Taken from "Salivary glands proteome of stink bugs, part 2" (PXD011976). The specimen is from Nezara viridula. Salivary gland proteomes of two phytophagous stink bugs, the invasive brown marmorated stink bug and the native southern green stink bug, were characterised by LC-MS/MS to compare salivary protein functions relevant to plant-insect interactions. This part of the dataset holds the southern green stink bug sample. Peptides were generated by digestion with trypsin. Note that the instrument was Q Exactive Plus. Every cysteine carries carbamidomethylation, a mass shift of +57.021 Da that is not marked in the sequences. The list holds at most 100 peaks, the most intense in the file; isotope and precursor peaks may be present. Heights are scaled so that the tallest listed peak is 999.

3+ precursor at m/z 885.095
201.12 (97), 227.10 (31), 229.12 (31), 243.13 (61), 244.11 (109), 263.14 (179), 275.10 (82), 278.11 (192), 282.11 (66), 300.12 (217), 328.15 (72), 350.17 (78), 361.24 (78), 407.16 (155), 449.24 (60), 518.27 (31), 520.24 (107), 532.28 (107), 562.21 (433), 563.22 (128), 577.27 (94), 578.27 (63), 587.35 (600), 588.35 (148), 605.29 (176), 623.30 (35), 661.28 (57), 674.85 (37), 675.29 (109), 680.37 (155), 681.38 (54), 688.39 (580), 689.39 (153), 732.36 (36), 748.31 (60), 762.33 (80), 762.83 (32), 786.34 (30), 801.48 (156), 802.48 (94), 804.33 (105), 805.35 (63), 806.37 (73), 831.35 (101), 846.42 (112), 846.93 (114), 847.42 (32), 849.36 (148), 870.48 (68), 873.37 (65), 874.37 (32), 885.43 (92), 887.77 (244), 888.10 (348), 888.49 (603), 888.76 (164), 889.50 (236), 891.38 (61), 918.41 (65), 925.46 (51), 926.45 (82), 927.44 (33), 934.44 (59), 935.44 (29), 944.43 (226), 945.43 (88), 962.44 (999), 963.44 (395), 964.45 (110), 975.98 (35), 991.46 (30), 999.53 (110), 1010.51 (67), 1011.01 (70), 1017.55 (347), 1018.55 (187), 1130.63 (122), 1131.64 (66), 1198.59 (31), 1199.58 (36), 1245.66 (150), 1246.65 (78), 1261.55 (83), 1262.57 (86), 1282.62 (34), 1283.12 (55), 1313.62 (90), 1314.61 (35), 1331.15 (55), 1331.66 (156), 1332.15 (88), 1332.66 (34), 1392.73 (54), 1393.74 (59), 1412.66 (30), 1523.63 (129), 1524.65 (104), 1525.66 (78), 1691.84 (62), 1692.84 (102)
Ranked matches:
- KESGDGSSTLPSDFDLESLTPETLK, probability 99%
Modifications: none
Chemical formula: C113H181N27O46
Share of listed intensity explained: 64%
Cleavages seen: 14 of 24
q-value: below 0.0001
Protein match: serine--tRNA ligase (NEZAVI_LOCUS10648, A0A9P0HH46)
Measured neutral mass: 2652.263 Da
Order not shown by the fragments: K1-E2, S3-S7, P11-D13, P21-E22, T23-K25
Assigned peaks: SL internal = 201.12; PE internal = 227.10; DL internal = 229.12; LE internal = 243.13; PSD-H2O internal = 282.11; PSD internal = 300.12; b3-NH3 = 328.15; y3 = 361.24; PSDFD internal = 562.21; PSDFD internal isotope = 563.22; y5 = 587.35; y5 isotope = 588.35; b7 = 661.28; PSDFDL internal = 675.29; y6 = 688.39; y6 isotope = 689.39; b8 = 748.31; b15++ = 762.33; b15++ isotope = 762.83; y7 = 801.48; y7 isotope = 802.48; b9-H2O = 831.35; y15++ = 846.42; y15++ isotope = 846.93; b9 = 849.36; y8-H2O = 870.48; y8 = 888.49; b18-NH3++ = 918.41; b10-H2O = 944.43; b10-H2O isotope = 945.43; b10 = 962.44; b10 isotope = 963.44; b10 2nd isotope = 964.45; y9-H2O = 999.53; y9 = 1017.55; y9 isotope = 1018.55; y10 = 1130.63; y10 isotope = 1131.64; y23++ = 1198.59; y11 = 1245.66; b13 = 1261.55; y12 = 1392.73; y12 isotope = 1393.74; b15 = 1523.63; b15 isotope = 1524.65; b15 2nd isotope = 1525.66; y15 = 1691.84; y15 isotope = 1692.84